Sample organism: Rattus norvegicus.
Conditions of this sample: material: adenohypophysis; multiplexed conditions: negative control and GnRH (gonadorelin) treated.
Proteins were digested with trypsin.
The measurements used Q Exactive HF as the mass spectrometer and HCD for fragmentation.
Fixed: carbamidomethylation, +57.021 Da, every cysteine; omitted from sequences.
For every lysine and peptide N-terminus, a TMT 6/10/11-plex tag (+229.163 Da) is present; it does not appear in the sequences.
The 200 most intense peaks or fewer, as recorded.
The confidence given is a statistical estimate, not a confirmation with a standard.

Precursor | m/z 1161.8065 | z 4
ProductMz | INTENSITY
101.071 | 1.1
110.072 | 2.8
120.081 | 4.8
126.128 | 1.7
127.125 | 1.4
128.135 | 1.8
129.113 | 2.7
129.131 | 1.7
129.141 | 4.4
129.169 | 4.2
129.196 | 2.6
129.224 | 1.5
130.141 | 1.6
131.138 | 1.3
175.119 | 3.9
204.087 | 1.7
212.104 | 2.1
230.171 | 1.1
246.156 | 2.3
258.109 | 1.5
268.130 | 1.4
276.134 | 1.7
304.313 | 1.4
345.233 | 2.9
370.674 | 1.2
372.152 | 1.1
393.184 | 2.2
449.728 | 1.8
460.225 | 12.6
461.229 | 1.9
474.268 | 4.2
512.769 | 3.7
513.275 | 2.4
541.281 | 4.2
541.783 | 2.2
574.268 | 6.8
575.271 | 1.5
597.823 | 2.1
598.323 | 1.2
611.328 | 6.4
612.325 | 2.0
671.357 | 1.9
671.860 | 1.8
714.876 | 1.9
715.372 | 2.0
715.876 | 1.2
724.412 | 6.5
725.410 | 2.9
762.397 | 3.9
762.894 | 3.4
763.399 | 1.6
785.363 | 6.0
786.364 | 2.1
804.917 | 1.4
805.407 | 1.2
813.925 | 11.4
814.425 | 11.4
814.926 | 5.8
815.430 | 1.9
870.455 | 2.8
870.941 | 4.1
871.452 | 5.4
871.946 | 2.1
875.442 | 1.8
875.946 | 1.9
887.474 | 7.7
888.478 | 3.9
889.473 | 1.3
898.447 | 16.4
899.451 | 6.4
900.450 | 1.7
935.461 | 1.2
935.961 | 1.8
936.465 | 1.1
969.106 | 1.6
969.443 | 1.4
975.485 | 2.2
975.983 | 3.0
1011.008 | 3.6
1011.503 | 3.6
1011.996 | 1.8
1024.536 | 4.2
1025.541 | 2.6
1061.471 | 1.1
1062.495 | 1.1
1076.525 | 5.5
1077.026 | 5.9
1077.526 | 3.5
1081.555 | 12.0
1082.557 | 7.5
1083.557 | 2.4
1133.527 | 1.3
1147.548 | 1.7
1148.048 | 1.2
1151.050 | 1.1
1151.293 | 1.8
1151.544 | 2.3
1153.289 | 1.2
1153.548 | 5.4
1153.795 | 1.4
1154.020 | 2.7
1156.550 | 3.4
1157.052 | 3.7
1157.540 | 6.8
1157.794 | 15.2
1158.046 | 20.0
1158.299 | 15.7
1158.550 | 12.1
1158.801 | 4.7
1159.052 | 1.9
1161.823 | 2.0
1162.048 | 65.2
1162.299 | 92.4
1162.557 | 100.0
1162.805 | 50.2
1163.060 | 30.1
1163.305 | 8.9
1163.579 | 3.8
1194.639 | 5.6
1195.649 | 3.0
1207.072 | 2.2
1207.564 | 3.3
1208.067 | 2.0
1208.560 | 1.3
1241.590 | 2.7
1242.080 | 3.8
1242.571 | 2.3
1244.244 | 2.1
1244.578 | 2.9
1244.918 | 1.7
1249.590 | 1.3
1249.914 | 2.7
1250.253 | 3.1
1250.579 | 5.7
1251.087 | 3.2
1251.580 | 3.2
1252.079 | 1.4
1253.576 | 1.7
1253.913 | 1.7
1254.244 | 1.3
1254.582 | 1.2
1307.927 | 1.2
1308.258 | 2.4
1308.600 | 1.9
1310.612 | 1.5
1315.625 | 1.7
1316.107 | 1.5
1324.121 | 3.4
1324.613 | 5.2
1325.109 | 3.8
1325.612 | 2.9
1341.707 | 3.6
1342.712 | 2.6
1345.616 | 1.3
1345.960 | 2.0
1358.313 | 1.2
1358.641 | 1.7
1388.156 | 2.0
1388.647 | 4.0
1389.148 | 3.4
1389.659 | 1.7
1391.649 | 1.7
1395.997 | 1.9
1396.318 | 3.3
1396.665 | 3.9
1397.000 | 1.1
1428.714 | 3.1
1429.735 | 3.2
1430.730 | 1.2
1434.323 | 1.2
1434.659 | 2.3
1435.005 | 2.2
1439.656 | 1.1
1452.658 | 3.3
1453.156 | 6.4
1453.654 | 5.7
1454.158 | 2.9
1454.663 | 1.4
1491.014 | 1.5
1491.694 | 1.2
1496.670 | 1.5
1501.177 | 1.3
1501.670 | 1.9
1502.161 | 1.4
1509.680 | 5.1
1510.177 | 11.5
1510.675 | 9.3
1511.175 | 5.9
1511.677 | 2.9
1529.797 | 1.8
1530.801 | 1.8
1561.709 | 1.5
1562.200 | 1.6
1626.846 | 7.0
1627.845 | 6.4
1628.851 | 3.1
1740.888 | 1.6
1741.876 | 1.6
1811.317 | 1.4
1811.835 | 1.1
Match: DDNPNLPPFQRPEAEAMCTSFQENPTSFLGHYLHEVAR
P(correct): 99%
Lower-ranked matches: nothing close
Mods: only the fixed ones
Elemental formula: C201[13C]4H304N55[15N]O64S2
Monoisotopic mass: 4643.1801 Da
Matched intensity: 48%
Backbone bonds with an ion: 27 of 37
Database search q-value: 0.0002
Protein: Albumin (Alb, P02770)
Protein positions: 131-168
Protein's organism: Rattus norvegicus
Measured neutral mass: 4643.197 Da
Matched peaks:
mz,ion
1158.046,precursor-NH3^4 13C2
898.447,b6
1158.299,precursor-NH3^4 13C3
1157.794,precursor-NH3^4 13C
460.225,b2
1081.555,y9
1510.177,b24^2 13C
814.425,y14^2 13C
813.925,y14^2
1510.675,b24^2 13C2
887.474,y7
1082.557,y9 13C
1626.846,y14
1157.540,precursor-NH3^4
574.268,b3
724.412,y6
611.328,y5
899.451,b6 13C
1453.156,b23^2 13C
1627.845,y14 13C
785.363,b5
1511.175,b24^2 13C3
1077.026,b17^2 13C
814.926,y14^2 13C2
1453.654,b23^2 13C2
1250.579,y32^3 13C3
1194.639,y10
1076.525,b17^2
1324.613,b21^2 13C
1509.680,b24^2
120.081,imm. F
129.141,tag reporter
541.281,y9^2
1024.536,y8
474.268,y4
870.941,y15^2
1388.647,b22^2 13C
175.119,y1
888.478,y7 13C
762.397,b11^2
1325.109,b21^2 13C2
512.769,y8^2
1157.052,b18^2 13C
1011.503,b16^2 13C
1341.707,y11
1011.008,b16^2
1077.526,b17^2 13C2
1156.550,b18^2
1389.148,b22^2 13C2
762.894,b11^2 13C
1324.121,b21^2
1207.564,b19^2 13C
1452.658,b23^2
1628.851,y14 13C2
1250.253,y32^3 13C2
1195.649,y10 13C
975.983,b15^2 13C
1454.158,b23^2 13C3
725.410,y6 13C
1325.612,b21^2 13C3
110.072,imm. H
870.455,y7-NH3
129.113,imm. R
1249.914,y32^3 13C
1342.712,y11 13C
1025.541,y8 13C
513.275,y8^2 13C
1083.557,y9 13C2
246.156,y2
975.485,b15^2
541.783,y9^2 13C
1207.072,b19^2
597.823,y10^2
786.364,b5 13C
212.104,int. NP
1208.067,b19^2 13C2
1388.156,b22^2
715.372,y12^2 13C
875.946,b13^2 13C
671.357,y11^2
1501.670,b24-NH3^2 13C
815.430,y14^2 13C3
714.876,y12^2
461.229,b2 13C
1011.996,b16^2 13C2
875.442,b13^2
128.135,tag reporter
1530.801,y13 13C
935.961,y16^2 13C
1529.797,y13
671.860,y11^2 13C
276.134,int. FQ
1389.659,b22^2 13C3
129.131,tag reporter
900.450,b6 13C2
126.128,tag reporter
763.399,b11^2 13C2
1740.888,y15
1741.876,y15 13C
130.141,tag reporter
258.109,int. QE
575.271,b3 13C
1502.161,b24-NH3^2 13C2
804.917,y14-H2O^2
127.125,tag reporter
131.138,tag reporter
1501.177,b24-NH3^2
1249.590,y32^3
1208.560,b19^2 13C3
805.407,y14-NH3^2
715.876,y12^2 13C2
598.323,y10^2 13C
935.461,y16^2
101.071,imm. Q
1439.656,y25-NH3^2
372.152,int. QEN
230.171,cleaved tag
936.465,y16^2 13C2